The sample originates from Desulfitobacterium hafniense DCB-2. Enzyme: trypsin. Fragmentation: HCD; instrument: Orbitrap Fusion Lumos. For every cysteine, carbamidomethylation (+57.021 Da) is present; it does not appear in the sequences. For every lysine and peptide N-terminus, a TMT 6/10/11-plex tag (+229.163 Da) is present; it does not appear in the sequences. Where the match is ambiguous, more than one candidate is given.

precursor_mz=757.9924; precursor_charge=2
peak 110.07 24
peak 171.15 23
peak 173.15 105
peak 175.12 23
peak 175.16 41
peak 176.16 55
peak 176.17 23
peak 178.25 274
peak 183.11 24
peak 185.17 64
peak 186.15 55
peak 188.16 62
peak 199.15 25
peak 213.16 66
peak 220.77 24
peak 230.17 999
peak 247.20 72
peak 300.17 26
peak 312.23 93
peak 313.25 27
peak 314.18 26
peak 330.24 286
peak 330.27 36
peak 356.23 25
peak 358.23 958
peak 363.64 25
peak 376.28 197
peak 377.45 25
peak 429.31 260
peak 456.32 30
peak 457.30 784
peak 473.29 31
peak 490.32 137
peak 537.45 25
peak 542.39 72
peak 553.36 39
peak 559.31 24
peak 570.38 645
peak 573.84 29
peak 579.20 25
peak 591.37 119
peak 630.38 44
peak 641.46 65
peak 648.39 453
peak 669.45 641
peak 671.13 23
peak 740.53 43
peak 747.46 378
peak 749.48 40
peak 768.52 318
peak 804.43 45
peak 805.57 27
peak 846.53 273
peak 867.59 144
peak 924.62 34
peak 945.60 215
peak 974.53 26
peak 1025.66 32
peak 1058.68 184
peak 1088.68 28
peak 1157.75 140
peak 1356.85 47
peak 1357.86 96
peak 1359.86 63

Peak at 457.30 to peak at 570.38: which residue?
Measured gap 113.08 versus residue mass 113.08: a match to leucine or isoleucine (L/I).

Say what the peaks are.
376.28: y1, 490.32: y2, 591.37: y3, 648.39: y4, 747.46: y5, 846.53: y6, 945.60: y7, 1058.68: y8, 1157.75: y9, 358.23: b1, 457.30: b2, 570.38: b3, 669.45: b4, 768.52: b5, 867.59: b6, 924.62: b7, 1025.66: b8, 630.38: y4-H2O, 553.36: b3-NH3, 330.24: a1, 429.31: a2, 542.39: a3, 641.46: a4, 740.53: a5, 749.48: prec-NH3^2+, 171.15: int. VV-CO, 185.17: int. VI-CO, 199.15: int. VV, 213.16: int. VI, 312.23: int. VIV, 230.17: whole tag

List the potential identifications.
QVIVVVGTNK [0.99]

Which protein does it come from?
LUD domain-containing protein (Dhaf_0096, B8FY60), residues 124 to 133.

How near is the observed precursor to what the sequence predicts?
That is an error of +6.9 ppm, since the calculated m/z is 757.9872.